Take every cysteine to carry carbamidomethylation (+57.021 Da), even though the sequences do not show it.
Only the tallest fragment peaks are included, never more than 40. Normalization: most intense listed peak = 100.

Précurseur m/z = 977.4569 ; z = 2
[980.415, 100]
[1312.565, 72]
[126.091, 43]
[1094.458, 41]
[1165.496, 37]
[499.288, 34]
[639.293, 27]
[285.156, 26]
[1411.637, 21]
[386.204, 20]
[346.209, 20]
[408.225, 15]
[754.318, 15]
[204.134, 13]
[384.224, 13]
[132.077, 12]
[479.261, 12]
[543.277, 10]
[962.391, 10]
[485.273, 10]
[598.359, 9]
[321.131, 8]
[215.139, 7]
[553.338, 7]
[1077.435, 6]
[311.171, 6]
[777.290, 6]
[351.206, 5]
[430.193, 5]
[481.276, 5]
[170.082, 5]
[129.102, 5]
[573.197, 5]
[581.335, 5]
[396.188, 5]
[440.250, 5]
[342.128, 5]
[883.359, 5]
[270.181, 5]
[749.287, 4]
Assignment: ITNK(+86.00)VFANPEDCAGFGK
Confidence in the match: 0.99
PTMs: malonylation on K4
Elemental formula: C85H128N22O29S
Explained intensity: 62%
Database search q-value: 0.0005
Protein's organism: Mus musculus
Observed mass: 1952.899 Da
Fragment ions: 980.42 = y9 | 1312.57 = y12 | 1094.46 = y10 | 1165.50 = y11 | 639.29 = y6 | 1411.64 = y13 | 408.23 = y4 | 754.32 = y7 | 204.13 = y2 | 479.26 = y5 | 543.28 = b4 | 215.14 = b2 | 1077.44 = y10-17 | 311.17 = b3-18 | 351.21 = y3 | 430.19 = int TNK(+86.00) | 129.10 = y1-18 | 573.20 = int PEDCA | 342.13 = int PED | 883.36 = y8

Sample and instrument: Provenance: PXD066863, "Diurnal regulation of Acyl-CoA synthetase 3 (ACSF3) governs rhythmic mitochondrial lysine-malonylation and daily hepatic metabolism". Sample organism: Mus musculus. Conditions of this sample: material: liver; genotype: Acsf3 knockdown (sh-Acsf3); time: 21 hour; extract: anti-malonyl-lysine antibody enrichment; spike-in: heavy SILAC liver reference mix. Cleavage enzyme: trypsin. Data were collected with HCD fragmentation on Orbitrap Exploris 480.